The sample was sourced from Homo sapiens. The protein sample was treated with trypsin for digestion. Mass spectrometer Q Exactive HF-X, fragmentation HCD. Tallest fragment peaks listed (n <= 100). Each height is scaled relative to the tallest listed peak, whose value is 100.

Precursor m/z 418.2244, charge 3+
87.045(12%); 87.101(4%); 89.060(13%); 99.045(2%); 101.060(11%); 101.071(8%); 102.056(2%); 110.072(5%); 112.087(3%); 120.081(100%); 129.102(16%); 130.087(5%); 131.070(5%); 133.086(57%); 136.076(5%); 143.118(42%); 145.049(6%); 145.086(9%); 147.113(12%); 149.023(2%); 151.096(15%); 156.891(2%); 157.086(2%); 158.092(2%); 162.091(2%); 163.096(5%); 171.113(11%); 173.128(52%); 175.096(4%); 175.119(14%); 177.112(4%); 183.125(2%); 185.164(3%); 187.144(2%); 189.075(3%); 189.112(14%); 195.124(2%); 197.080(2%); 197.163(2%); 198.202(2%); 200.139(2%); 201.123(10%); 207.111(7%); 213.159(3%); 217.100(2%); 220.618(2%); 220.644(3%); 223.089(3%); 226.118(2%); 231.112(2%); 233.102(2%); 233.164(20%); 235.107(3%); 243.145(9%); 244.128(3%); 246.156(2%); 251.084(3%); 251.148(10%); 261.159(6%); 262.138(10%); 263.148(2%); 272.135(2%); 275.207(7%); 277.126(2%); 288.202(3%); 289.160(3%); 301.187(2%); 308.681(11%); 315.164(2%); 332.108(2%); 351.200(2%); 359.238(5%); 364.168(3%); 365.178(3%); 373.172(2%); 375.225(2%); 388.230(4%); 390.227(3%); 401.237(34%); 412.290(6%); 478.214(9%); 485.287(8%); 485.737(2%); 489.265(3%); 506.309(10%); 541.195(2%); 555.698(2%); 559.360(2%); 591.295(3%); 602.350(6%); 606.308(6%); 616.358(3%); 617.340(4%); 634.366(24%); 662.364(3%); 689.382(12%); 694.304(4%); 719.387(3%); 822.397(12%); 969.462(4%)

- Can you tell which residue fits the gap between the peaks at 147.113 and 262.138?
  A gap of 115.025 fits aspartate (D), residue mass 115.027.

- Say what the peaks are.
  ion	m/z
y(1) +K	147.113
y(2) +D	262.138
y(4) +SE	478.214
y(5) +L	591.295
y(6) +C	694.304
b(2) +KA	200.139
b(4) +VL	412.290
b(5) +F	559.360
b(6) +C	662.364
b(7)^2+ +L	388.230
y(1)-H2O	129.102
y(1)-NH3	130.087
y(2)-H2O	244.128
y(3)-H2O	373.172
internal SED	332.108
internal LFC	364.168
imm. E	102.056
imm. F	120.081

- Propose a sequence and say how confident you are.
  KAVLFCLSEDK, probability 99%